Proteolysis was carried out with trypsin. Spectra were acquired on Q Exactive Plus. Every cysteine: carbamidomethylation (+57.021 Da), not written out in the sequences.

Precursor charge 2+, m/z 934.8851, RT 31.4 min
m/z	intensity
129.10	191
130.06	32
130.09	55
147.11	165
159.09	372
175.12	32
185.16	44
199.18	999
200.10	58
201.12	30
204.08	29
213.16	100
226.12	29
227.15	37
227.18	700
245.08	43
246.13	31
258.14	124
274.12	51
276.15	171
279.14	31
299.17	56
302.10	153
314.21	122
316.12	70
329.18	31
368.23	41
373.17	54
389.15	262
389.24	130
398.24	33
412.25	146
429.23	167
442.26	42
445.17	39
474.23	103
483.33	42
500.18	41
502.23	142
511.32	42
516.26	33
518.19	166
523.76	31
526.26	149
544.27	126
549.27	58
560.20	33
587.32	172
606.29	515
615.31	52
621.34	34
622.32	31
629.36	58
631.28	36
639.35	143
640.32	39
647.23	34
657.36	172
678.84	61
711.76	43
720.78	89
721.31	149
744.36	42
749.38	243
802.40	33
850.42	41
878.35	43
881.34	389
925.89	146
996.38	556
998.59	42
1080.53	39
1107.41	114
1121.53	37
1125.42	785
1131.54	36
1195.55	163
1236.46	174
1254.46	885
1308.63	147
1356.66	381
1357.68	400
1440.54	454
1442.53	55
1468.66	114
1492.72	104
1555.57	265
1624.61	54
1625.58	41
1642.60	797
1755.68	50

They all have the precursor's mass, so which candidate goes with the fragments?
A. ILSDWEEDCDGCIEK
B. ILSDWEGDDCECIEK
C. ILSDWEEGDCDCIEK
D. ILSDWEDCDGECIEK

A, which is ILSDWEEDCDGCIEK. The matched b and y ions number 21 for A, 17 for B, 18 for C and 17 for D.

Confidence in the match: confident
Fragment matches: 129.10 -> y1-H2O, 130.09 -> y1-NH3, 147.11 -> y1, 159.09 -> immonium W, 199.18 -> a2, 201.12 -> LS internal, 227.18 -> b2, 245.08 -> ED internal, 246.13 -> CI-CO internal, 258.14 -> y2-H2O, 274.12 -> CI internal, 276.15 -> y2, 314.21 -> b3, 389.15 -> SDW internal, 389.24 -> y3, 429.23 -> b4, 445.17 -> WEE internal, 502.23 -> LSDW internal, 518.19 -> SDWE internal, 549.27 -> y4, 560.20 -> DWEE internal, 606.29 -> y5, 615.31 -> b5, 711.76 -> y11-H2O 2+, 720.78 -> y11 2+, 721.31 -> y6, 744.36 -> b6, 878.35 -> y14 2+, 881.34 -> y7, 996.38 -> y8, 1107.41 -> y9-H2O, 1125.42 -> y9, 1236.46 -> y10-H2O, 1254.46 -> y10, 1440.54 -> y11, 1555.57 -> y12, 1625.58 -> y13-NH3, 1642.60 -> y13, 1755.68 -> y14